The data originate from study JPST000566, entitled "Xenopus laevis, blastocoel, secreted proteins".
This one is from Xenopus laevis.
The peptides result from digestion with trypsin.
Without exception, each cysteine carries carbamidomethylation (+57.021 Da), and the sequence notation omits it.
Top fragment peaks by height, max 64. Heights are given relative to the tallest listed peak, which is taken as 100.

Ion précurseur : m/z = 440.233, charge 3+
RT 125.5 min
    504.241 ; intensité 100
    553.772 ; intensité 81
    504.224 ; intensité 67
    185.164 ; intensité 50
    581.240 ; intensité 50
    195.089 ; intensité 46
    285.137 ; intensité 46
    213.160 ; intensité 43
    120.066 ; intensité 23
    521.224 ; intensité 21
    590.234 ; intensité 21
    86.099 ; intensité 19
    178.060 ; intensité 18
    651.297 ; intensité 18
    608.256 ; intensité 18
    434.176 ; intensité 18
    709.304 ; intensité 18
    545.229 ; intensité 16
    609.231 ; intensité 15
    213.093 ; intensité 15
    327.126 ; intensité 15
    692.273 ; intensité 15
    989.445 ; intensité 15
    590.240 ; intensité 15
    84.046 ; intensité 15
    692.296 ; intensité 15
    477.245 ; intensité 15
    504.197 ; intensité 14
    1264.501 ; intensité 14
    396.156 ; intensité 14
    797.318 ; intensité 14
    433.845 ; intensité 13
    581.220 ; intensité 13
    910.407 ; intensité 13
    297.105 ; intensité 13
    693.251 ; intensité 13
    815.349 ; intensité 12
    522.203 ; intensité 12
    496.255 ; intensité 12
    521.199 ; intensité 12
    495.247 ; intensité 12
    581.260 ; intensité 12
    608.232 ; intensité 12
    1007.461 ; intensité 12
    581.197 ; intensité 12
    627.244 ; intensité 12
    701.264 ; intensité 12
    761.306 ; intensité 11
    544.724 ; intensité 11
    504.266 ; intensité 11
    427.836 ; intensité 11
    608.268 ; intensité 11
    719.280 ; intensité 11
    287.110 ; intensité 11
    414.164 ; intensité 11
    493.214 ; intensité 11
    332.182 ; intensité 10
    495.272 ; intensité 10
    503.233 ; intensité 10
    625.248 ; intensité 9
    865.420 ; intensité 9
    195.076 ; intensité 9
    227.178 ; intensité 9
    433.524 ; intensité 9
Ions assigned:
84.046,Imm-E-H2O
86.099,Imm-L/I
185.164,a2
213.160,b2
495.272,y4
504.224,y9++
553.772,y10++
627.244,PDGENN internal
910.407,y8
989.445,y9-H2O
1007.461,y9
Interpretation: LVVPDGENNPHK (confidence 90%)
Cleavages seen: 4 of 11 | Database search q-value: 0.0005